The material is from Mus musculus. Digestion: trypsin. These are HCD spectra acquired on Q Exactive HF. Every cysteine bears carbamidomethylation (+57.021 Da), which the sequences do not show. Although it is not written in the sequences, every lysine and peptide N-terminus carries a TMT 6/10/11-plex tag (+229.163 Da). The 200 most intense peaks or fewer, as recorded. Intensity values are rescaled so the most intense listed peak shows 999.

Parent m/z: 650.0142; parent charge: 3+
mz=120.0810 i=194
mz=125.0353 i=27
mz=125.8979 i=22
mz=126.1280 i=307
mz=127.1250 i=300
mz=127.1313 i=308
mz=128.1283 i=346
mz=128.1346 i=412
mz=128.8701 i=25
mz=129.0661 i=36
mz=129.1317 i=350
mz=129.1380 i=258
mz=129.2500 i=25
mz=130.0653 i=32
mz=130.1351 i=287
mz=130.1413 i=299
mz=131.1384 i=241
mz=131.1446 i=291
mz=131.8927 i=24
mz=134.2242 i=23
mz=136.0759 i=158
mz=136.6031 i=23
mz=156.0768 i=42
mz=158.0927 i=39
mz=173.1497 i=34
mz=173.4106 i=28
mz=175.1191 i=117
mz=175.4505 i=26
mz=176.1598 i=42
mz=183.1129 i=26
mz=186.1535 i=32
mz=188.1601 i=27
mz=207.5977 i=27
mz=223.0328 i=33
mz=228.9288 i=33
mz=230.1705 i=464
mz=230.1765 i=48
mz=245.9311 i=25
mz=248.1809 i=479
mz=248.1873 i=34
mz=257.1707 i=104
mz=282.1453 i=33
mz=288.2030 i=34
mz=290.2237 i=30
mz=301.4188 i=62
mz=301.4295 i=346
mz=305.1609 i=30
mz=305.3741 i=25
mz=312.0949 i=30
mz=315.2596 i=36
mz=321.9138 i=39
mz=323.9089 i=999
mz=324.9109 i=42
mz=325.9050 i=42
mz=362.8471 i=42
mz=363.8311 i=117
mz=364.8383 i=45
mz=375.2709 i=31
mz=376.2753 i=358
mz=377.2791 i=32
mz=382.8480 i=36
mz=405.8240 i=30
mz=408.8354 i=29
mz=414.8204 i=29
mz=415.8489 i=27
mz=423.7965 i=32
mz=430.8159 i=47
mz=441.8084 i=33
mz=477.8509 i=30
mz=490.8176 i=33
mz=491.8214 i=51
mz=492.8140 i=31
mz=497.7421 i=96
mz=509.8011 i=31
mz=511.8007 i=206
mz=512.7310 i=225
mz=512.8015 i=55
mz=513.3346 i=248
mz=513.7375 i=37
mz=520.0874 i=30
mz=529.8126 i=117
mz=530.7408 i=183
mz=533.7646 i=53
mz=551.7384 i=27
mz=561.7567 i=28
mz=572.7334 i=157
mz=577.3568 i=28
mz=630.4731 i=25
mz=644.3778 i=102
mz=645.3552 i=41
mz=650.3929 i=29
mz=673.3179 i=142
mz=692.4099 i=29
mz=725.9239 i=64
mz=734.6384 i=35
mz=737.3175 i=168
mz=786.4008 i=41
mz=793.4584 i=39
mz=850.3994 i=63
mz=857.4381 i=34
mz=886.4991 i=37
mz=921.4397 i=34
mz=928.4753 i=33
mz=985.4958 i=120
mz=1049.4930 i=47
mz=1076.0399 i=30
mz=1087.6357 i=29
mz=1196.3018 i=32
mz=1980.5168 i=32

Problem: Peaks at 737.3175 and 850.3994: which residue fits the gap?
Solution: The gap amounts to 113.0819; the matching residue is leucine or isoleucine (L/I) at residue mass 113.0841.

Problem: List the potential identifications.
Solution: M(+15.99)ACEIAAGLAAMHK [99%]

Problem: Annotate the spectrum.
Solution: 126.1280 (reporter); 127.1250 (reporter); 127.1313 (reporter); 128.1283 (reporter); 128.1346 (reporter); 129.1317 (reporter); 129.1380 (reporter); 130.1351 (reporter); 130.1413 (reporter); 131.1384 (reporter); 131.1446 (reporter); 230.1705 (intact tag); 257.1707 (y2²⁺); 376.2753 (y1); 377.2791 (y1+i); 513.3346 (y2); 644.3778 (y3); 673.3179 (b4-CH4SO); 737.3175 (b4); 786.4008 (b5-CH4SO); 850.3994 (b5); 857.4381 (b6-CH4SO); 921.4397 (b6); 928.4753 (b7-CH4SO); 985.4958 (b8-CH4SO); 1049.4930 (b8)